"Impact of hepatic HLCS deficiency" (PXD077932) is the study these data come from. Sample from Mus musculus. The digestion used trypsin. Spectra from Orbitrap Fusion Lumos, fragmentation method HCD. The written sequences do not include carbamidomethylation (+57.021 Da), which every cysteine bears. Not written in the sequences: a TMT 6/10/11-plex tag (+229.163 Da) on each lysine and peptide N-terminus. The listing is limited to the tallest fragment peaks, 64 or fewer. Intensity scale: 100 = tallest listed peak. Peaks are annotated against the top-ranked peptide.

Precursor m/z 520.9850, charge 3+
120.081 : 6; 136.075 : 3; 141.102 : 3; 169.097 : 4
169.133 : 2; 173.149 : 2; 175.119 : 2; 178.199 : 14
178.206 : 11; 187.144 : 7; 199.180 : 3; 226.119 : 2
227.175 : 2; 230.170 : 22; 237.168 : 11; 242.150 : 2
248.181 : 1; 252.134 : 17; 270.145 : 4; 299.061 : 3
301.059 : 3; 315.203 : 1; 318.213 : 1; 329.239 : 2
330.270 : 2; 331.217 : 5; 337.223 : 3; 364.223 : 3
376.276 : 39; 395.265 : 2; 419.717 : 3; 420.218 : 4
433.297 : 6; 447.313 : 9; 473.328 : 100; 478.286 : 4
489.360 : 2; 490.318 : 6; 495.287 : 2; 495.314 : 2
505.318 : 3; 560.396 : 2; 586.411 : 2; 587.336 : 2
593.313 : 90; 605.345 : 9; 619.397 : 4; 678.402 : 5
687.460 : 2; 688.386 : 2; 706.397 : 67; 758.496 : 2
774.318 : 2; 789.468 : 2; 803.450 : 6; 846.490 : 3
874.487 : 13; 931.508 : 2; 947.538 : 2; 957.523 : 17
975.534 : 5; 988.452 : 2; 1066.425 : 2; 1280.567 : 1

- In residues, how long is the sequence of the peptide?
  It has 10 residues.

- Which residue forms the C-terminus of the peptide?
  K, lysine.

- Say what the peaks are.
  376.276 y1, 473.328 y2, 237.168 y2(2+), 586.411 y3, 687.460 y4, 758.496 y5, 331.217 b1, 478.286 b2, 593.313 b3, 706.397 b4, 803.450 b5, 874.487 b6, 975.534 b7, 688.386 b4-H2O, 957.523 b7-H2O, 678.402 a4, 846.490 a6, 947.538 a7, 141.102 internal-PA-CO, 169.097 internal-PA, 252.134 internal-PAT-H2O, 270.145 internal-PAT, 120.081 Imm-F, 230.170 cleaved tag

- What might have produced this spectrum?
  TFDLPATIPK
Estimated probability: 0.99

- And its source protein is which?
  Intercellular adhesion molecule 1 (Icam1, P13597), residues 213 to 222.